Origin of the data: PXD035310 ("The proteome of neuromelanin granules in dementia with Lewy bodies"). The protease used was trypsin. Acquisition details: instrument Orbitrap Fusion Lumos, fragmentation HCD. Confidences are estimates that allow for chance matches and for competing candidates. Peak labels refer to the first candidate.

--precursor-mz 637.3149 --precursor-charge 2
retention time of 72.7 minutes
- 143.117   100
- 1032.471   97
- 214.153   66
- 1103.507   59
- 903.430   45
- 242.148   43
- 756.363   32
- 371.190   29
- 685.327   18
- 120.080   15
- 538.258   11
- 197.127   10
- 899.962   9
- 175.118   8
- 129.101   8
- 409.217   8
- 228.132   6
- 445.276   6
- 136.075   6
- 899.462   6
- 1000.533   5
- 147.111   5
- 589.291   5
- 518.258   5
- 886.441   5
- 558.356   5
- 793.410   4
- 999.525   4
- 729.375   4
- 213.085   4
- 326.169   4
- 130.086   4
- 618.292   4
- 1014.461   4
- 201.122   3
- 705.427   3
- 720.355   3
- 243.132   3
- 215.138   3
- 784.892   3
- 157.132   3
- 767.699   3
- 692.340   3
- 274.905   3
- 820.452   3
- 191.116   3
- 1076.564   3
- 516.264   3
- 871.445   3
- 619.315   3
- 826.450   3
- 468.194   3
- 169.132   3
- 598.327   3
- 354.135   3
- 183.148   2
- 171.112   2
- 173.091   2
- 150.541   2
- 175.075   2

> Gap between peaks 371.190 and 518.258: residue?
Here the gap is 147.068, a match for phenylalanine (F) with its residue mass of 147.068.

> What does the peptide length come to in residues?
Number of residues: 10.

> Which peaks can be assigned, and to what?
175.118 y1, 409.217 y3, 538.258 y4, 685.327 y5, 756.363 y6, 903.430 y7, 1032.471 y8, 1103.507 y9, 171.112 b1, 242.148 b2, 371.190 b3, 518.258 b4, 589.291 b5, 1014.461 y8-H2O, 143.117 a1, 214.153 a2, 120.080 Imm-F, 136.075 Imm-Y

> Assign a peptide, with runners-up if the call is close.
- (+57.02)-IAEFAFEYAR | 85%

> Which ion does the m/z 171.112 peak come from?
The peak at m/z 171.112 is the ion b1, which here means the first residue (I), charge 1+.

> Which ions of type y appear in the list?
y1, y3, y4, y5, y6, y7, y8 and y9.

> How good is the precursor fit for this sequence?
Theory gives m/z 637.3142; the error is then +1.1 ppm.